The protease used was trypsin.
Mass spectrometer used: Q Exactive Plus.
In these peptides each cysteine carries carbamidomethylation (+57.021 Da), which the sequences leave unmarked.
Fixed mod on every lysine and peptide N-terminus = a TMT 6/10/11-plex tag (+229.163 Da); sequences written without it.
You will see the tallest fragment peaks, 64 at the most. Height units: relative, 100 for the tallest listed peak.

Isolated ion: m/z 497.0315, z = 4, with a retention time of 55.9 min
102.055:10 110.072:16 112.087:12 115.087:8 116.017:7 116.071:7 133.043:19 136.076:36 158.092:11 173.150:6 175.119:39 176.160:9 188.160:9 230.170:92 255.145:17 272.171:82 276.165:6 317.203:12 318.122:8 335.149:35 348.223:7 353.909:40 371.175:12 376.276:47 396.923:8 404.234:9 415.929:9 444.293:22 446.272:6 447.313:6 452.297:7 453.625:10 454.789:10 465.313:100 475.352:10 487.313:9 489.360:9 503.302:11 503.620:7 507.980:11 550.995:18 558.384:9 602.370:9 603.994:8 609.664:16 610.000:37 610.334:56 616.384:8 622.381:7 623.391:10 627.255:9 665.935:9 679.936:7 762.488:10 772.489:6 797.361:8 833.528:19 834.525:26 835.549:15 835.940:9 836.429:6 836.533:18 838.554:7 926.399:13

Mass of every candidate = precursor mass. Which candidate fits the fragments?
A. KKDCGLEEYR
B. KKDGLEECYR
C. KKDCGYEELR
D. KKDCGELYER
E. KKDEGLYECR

(E)
In terms of matched b and y ions, the counts are 3 for A, 6 for B, 3 for C, 3 for D and 13 for E.

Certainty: 0.98
Matched peaks:
mz,ion
102.055,imm(E)
112.087,imm(R-NH3)
133.043,imm(C(cam))
136.076,imm(Y)
158.092,y1-NH3
175.119,y1
230.170,intact tag
318.122,y2-NH3
335.149,y2
353.909,b3+++
396.923,b4+++
415.929,b5+++
453.625,b6+++
507.980,b7+++
550.995,b8+++
623.391,b5++
627.255,y4
679.936,b6++
797.361,y6
926.399,y7